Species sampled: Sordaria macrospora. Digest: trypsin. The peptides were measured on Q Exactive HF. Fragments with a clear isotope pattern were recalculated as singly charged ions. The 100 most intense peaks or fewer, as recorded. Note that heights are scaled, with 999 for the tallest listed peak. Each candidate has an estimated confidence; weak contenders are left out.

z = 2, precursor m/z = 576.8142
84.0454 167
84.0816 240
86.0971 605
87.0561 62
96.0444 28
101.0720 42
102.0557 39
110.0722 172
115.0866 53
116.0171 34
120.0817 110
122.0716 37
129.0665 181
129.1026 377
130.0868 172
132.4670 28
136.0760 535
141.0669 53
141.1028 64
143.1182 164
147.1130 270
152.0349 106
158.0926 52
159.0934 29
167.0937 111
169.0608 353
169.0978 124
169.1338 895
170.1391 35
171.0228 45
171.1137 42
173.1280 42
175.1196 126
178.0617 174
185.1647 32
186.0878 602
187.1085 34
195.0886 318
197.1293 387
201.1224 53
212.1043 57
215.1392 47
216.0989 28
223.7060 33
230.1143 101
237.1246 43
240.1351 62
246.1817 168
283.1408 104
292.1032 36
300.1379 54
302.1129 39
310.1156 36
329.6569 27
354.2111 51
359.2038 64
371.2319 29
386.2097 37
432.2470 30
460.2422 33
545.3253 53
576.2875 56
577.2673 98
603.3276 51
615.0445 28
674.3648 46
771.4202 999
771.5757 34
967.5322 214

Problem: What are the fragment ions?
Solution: 175.1196 (y1+), 359.2038 (y3+), 603.3276 (y5+), 674.3648 (y6+), 771.4202 (y7+), 386.2097 (y7++), 967.5322 (y9+), 186.0878 (b2+), 283.1408 (b3+), 169.0608 (b2-NH3+), 158.0926 (a2+), 300.1379 (PAM internal), 84.0454 (Q-NH3 immonium), 86.0971 (L/I immonium), 101.0720 (Q immonium)

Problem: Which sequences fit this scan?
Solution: GQPVPAMIPSR (confidence 99%)

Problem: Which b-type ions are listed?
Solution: b2 and b3.

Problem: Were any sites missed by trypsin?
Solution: No, none.